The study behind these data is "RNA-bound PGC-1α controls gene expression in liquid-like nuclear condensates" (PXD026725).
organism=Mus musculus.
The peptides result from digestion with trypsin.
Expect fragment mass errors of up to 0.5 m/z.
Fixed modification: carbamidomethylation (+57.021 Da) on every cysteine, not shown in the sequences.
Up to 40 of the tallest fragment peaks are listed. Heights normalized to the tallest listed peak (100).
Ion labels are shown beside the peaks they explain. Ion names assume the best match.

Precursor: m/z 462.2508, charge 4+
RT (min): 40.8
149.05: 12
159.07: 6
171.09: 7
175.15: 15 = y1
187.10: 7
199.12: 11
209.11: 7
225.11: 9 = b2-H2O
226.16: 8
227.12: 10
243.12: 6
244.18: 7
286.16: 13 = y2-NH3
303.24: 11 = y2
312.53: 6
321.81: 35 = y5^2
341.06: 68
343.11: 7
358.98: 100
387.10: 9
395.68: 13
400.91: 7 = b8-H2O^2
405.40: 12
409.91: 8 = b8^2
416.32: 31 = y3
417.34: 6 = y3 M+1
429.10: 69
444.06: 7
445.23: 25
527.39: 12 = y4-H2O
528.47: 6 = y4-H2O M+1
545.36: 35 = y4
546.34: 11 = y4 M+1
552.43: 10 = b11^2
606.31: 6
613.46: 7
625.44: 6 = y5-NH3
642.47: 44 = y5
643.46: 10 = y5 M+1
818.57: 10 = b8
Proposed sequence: NKGKGFSVVADTPELQR (very strong)
Calculated mass: 1844.9745 Da | Mass error: -0.2 ppm | Explained intensity: 40% | Bonds covered: 7 of 16 | Source protein: LIM and SH3 domain protein 1 (Lasp1, Q61792)